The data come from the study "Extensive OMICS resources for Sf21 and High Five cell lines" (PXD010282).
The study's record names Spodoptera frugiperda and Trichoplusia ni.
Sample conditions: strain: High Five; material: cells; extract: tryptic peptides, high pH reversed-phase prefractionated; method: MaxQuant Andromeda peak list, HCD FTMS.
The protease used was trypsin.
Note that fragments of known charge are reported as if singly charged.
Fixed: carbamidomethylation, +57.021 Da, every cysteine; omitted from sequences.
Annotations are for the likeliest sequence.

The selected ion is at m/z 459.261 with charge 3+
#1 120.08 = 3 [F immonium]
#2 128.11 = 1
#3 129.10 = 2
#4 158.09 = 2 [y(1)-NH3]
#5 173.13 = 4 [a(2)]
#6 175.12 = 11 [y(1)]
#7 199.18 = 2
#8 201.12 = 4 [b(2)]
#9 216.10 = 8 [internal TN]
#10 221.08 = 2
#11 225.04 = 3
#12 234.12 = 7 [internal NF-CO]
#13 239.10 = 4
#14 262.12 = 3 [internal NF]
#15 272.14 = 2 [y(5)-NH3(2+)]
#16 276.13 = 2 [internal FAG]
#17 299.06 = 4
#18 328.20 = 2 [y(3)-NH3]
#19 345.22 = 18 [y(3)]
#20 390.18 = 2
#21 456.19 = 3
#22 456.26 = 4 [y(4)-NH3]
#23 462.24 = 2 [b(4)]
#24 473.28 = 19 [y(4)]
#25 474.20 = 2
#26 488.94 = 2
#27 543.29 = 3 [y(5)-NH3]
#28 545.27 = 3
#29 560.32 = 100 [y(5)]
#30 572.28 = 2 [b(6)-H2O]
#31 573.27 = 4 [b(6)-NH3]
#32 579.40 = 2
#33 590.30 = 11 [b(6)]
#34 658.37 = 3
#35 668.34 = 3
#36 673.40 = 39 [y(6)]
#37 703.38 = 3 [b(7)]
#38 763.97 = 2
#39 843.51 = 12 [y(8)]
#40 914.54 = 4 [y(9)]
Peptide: VTNFAGIISQGLR
Estimated confidence: 99%
Modified residues: none
Chemical formula: C61H102N18O18
Calculated mass: 1374.7619 Da
Intensity explained: 86%
Bond coverage: 9 of 12
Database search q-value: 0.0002
Species: Trichoplusia ni
Precursor neutral mass: 1374.761 Da